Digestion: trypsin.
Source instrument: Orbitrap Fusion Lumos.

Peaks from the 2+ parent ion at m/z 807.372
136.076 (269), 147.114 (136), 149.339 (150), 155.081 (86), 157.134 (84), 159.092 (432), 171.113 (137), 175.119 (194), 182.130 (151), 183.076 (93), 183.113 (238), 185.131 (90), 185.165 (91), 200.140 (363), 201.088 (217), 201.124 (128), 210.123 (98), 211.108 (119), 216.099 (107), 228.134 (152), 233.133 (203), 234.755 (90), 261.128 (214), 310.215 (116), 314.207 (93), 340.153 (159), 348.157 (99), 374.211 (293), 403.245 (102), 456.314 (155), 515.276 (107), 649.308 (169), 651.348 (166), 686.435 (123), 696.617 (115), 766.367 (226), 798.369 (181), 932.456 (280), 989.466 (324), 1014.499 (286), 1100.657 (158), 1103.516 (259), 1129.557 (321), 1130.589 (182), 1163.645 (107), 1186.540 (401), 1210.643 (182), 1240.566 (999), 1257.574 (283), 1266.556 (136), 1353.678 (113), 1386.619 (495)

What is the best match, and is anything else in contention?
EAFYNGPWGTMNAR
Confidence: 0.95
Alternative assignments: nothing close

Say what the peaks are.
[(175.119, "y1"), (649.308, "y6"), (932.456, "y8"), (989.466, "y9"), (1103.516, "y10"), (1266.556, "y11"), (201.088, "b2"), (348.157, "b3"), (183.076, "b2-H2O"), (798.369, "precursor-H2O²⁺"), (136.076, "imm(Y)"), (159.092, "imm(W)")]
Probable second peptide in the scan: QVEAGDTFDFESLR (2+, m/z 807.38): b2 228.134, y5 651.348, y8 1014.499, y10 1186.540, y11 1257.574, y12 1386.619